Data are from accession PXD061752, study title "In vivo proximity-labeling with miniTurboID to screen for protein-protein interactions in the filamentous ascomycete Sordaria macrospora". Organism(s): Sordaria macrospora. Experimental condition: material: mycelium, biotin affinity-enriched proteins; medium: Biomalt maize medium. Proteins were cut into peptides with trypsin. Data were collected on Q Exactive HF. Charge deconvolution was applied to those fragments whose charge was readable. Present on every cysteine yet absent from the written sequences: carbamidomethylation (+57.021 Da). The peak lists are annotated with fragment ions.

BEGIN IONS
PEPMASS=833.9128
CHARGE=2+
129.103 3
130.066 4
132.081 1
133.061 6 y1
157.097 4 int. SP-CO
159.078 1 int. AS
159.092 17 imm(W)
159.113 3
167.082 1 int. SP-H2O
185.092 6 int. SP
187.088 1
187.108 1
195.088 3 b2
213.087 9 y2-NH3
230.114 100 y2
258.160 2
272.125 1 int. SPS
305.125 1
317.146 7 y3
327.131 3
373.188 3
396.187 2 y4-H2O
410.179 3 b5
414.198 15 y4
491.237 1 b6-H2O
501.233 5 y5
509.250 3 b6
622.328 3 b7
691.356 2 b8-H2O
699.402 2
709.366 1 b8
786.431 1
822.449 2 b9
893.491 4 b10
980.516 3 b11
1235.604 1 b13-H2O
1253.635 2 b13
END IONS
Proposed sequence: GHSGAVLSLASWSPSPN
Estimated probability: 0.99
Also possible: none
Mods: none | Molecular formula: C73H111N21O24 | Calculated mass: 1665.8111 Da | Precursor error: -0.0 ppm | Matched intensity: 89% | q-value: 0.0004 | From protein: PRO11 (pro11, A0A8S8ZGG8) | Location: 486-502 | Precursor neutral mass: 1665.811 Da | Specificity: one end was not made by the enzyme | Order taken from the database: G1-H2, S3-A5